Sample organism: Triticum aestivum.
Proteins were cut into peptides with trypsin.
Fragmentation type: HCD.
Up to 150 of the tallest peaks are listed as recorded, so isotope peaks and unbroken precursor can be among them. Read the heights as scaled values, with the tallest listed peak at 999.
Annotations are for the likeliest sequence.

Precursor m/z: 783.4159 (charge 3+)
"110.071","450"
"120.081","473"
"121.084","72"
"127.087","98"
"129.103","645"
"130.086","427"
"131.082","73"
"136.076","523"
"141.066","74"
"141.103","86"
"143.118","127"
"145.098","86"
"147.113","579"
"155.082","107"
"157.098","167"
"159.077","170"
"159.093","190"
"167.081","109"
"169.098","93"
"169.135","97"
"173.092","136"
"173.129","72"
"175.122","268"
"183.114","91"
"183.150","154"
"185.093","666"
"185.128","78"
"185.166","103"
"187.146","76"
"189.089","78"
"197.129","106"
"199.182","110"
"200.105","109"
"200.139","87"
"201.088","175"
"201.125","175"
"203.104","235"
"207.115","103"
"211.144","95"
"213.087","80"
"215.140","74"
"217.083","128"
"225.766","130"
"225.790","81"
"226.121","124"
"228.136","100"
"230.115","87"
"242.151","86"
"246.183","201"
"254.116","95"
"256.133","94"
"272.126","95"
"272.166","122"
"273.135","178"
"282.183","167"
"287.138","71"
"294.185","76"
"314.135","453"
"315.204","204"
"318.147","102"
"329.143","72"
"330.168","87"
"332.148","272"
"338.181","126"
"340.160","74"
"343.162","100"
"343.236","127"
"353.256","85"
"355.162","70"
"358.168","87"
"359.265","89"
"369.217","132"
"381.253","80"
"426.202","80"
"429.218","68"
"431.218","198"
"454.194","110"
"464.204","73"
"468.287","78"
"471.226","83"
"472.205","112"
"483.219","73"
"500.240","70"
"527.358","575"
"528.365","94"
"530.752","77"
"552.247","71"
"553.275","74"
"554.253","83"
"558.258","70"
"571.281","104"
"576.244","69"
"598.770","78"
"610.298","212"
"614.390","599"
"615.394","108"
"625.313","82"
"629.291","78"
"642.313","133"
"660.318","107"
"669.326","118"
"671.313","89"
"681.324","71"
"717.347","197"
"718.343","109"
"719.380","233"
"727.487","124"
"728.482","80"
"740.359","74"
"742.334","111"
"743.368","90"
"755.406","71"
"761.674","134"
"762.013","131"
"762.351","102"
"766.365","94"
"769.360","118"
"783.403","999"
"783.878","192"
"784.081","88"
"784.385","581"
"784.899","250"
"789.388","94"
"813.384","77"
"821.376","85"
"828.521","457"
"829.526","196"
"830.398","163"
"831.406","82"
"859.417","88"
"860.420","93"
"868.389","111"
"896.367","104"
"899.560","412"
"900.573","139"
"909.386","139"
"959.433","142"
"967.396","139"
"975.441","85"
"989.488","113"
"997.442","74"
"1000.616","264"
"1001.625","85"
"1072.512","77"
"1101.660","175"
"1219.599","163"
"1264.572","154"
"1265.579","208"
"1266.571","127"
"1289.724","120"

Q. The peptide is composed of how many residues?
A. 25 residues long.

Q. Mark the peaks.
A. 147.11 (y1), 246.18 (y2), 359.27 (y3), 527.36 (y5), 614.39 (y6), 727.49 (y7), 828.52 (y8), 899.56 (y9), 1000.62 (y10), 1101.66 (y11), 1289.72 (y13), 203.10 (b2), 332.15 (b3), 431.22 (b4), 660.32 (b7), 717.35 (b8), 859.42 (b10), 129.10 (y1-H2O), 130.09 (y1-NH3), 185.09 (b2-H2O), 314.14 (b3-H2O), 500.24 (b5-H2O), 571.28 (b6-H2O), 642.31 (b7-H2O), 200.11 (int. AAG), 230.12 (int. SAA), 254.12 (int. AAE-H2O), 256.13 (int. SPA), 272.13 (int. AAE), 282.18 (int. PAL), 287.14 (int. SAAG), 330.17 (int. TEV), 343.16 (int. AAEA), 369.22 (int. ISPA), 381.25 (int. PALV), 528.37 (y5 M+1), 615.39 (y6 M+1), 829.53 (y8 M+1), 860.42 (b10 M+1), 1001.63 (y10 M+1)

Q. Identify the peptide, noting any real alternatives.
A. TTEVSAAGAAEASTTTATISPALVK
Estimated probability: 90%
Other candidates: none